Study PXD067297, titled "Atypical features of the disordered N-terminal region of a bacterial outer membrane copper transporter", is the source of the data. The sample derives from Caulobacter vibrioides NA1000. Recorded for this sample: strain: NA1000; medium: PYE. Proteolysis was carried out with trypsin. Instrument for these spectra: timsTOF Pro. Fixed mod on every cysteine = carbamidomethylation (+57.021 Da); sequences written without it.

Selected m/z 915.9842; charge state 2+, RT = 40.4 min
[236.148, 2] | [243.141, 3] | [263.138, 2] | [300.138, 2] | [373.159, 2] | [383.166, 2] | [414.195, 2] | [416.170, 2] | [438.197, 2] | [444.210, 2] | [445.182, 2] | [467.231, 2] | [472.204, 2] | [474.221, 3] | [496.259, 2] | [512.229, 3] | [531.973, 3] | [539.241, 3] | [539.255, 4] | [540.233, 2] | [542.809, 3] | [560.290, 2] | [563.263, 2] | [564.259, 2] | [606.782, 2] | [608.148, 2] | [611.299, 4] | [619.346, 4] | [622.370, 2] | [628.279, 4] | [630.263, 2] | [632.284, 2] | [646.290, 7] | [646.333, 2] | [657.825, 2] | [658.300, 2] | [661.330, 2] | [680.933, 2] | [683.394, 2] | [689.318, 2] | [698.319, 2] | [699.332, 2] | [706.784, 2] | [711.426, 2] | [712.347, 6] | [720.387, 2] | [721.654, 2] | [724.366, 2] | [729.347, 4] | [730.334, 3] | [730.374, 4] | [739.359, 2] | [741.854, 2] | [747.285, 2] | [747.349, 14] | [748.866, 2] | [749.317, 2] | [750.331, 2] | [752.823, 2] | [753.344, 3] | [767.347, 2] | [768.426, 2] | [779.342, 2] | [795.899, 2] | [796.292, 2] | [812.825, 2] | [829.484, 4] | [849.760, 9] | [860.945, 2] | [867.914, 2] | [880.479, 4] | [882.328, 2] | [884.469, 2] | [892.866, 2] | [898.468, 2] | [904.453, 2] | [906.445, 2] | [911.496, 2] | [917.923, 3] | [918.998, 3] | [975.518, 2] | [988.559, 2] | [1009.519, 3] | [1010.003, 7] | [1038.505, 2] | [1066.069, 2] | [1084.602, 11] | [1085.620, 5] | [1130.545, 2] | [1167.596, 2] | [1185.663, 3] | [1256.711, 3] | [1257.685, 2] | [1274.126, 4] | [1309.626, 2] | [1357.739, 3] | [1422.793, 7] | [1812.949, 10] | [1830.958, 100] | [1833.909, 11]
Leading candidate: PSSTTTATPASPLPFTVR
Assignment confidence: 0.70
Runners-up: none
Measured neutral mass: 1829.954 Da
Ions assigned:
ion	m/z
p	1830.958
b8	747.349
y10	1084.602
y7	829.484
b8-H2O	729.347
y5	619.346
y10 2+	542.809
y12	1256.711
b5	474.221
y11	1185.663
y13	1357.739